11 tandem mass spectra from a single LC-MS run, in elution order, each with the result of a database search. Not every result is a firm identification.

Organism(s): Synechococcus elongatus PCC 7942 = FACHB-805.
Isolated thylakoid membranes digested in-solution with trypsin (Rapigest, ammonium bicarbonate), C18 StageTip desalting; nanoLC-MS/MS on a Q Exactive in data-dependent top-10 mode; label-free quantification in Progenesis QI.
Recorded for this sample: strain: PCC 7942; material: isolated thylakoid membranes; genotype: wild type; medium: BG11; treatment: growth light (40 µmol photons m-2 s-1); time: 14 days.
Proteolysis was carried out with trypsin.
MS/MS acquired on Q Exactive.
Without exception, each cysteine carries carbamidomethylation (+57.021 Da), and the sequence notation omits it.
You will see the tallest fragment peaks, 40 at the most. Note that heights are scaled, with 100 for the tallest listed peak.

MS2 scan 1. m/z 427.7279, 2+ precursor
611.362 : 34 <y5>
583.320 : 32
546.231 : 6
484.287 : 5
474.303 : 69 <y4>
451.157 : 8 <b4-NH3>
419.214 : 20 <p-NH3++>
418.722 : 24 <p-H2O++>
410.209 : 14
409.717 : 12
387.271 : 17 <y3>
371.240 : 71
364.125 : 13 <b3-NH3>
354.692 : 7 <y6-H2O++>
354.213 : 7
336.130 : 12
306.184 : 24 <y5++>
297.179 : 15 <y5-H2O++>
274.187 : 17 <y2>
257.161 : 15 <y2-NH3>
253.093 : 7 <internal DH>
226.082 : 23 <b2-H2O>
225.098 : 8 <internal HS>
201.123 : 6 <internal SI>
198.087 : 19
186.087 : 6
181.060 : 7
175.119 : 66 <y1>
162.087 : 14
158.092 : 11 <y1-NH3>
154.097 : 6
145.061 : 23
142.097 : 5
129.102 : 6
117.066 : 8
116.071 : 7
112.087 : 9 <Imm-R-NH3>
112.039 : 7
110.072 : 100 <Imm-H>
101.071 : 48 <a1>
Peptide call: QDHSIVR - very likely
Theoretical neutral mass: 853.4406 Da

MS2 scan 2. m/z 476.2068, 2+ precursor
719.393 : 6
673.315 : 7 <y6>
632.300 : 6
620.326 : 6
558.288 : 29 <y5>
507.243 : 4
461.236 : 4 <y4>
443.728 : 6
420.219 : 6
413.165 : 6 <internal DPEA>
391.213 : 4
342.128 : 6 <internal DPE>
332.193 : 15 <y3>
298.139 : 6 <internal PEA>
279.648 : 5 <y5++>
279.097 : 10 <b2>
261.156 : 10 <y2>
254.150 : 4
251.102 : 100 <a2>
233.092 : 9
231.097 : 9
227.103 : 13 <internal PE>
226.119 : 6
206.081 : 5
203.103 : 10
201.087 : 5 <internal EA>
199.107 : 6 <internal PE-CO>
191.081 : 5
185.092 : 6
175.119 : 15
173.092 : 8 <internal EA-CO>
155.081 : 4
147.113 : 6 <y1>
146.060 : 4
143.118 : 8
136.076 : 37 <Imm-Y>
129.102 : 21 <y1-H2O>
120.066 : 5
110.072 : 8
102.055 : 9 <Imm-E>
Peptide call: DYDPEANK - very likely
Theoretical neutral mass: 950.3981 Da

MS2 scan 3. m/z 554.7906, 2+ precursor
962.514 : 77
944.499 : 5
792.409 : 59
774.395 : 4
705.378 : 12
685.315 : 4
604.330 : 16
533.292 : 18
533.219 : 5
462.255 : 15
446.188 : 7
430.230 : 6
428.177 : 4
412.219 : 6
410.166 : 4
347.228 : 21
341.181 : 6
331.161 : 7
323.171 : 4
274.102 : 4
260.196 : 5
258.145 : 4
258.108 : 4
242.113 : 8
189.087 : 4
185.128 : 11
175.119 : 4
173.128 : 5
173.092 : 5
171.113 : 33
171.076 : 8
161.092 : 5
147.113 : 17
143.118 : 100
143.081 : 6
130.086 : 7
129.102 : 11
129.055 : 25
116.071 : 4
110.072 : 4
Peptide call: no confident match

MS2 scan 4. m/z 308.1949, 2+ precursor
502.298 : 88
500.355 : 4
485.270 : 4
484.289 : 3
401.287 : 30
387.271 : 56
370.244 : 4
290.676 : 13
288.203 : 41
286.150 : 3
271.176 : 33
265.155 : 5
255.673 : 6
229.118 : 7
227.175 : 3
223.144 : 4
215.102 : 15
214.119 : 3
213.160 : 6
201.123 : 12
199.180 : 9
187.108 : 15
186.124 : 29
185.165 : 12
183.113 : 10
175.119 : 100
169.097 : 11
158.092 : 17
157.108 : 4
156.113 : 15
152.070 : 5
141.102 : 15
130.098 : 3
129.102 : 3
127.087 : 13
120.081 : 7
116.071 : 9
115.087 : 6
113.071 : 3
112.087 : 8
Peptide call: no confident match

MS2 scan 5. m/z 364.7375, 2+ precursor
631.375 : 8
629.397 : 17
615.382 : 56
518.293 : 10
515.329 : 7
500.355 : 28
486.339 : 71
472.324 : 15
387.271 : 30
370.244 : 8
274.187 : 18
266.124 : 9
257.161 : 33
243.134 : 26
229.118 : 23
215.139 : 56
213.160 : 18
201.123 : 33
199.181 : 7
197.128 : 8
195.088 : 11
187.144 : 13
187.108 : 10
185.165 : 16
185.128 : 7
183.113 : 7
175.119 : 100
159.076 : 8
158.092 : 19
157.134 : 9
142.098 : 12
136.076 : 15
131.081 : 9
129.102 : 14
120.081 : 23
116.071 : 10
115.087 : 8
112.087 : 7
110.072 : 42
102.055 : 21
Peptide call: not identified

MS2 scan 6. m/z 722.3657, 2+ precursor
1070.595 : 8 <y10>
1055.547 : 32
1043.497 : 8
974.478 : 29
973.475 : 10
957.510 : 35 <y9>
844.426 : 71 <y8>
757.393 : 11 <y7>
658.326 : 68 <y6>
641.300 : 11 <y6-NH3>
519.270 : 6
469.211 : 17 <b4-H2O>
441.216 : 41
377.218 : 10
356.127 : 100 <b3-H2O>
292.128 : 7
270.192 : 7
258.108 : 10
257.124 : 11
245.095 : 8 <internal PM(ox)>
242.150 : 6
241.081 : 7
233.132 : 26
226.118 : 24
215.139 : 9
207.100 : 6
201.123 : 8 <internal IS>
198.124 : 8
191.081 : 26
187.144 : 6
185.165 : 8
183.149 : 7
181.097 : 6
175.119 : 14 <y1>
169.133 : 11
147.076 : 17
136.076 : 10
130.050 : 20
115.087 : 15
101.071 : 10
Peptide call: EPM(ox)IISVPNTNGR - near certain
Theoretical neutral mass: 1442.7188 Da

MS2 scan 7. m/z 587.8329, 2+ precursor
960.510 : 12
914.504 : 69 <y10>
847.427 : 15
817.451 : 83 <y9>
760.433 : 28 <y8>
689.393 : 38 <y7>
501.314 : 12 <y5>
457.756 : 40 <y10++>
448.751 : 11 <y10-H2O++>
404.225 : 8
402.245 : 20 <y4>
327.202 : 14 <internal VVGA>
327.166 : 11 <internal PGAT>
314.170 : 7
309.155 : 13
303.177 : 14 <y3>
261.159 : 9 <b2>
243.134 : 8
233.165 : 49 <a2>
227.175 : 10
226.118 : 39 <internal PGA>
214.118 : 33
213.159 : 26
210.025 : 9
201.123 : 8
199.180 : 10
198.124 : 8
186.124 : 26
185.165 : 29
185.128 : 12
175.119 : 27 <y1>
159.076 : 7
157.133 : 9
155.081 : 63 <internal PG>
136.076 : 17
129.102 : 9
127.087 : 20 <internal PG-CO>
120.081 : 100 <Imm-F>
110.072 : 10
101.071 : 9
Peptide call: FLPGATSVVGAR - near certain
Theoretical neutral mass: 1173.6506 Da

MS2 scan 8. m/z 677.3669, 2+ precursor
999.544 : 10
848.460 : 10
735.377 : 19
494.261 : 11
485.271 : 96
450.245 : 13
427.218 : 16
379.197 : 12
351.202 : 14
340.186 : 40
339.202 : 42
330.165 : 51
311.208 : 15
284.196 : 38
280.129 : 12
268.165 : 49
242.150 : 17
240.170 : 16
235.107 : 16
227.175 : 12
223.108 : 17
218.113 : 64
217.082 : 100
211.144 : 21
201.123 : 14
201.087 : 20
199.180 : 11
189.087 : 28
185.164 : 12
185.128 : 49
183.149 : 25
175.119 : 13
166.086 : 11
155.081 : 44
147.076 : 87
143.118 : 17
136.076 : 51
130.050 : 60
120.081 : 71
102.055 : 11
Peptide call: no confident match

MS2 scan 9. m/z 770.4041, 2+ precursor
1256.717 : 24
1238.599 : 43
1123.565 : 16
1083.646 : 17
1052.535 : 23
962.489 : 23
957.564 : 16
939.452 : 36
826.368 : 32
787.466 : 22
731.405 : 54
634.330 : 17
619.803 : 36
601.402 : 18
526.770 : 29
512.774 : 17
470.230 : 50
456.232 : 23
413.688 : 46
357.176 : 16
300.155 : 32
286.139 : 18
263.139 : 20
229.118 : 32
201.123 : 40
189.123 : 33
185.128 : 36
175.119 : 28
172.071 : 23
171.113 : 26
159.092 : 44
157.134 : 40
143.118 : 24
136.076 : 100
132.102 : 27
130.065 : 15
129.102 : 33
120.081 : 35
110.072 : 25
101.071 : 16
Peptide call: unidentified

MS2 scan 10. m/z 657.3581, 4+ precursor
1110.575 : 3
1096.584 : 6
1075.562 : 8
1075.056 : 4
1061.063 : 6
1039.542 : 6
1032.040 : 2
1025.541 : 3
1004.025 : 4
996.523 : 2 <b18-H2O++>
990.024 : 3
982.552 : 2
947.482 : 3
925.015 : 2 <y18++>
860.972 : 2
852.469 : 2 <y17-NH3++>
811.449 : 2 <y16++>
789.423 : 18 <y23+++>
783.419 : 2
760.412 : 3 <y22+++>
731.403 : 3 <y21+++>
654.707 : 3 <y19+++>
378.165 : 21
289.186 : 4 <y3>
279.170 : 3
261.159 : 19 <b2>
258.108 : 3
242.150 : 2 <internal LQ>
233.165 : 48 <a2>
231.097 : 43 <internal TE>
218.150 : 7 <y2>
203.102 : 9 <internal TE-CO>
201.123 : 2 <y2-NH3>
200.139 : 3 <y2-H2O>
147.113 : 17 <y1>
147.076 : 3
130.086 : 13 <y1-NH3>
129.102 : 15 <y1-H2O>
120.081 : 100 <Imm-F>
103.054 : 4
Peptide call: FLSSTELQVAFGRFRQAASGLAAAK - very likely
Theoretical neutral mass: 2625.4027 Da

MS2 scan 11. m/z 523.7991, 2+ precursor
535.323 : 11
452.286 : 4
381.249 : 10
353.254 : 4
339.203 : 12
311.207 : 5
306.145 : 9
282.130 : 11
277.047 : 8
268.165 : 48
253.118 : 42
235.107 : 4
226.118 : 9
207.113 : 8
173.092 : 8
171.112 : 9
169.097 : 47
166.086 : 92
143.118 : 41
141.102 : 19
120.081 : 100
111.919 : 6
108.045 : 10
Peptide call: unidentified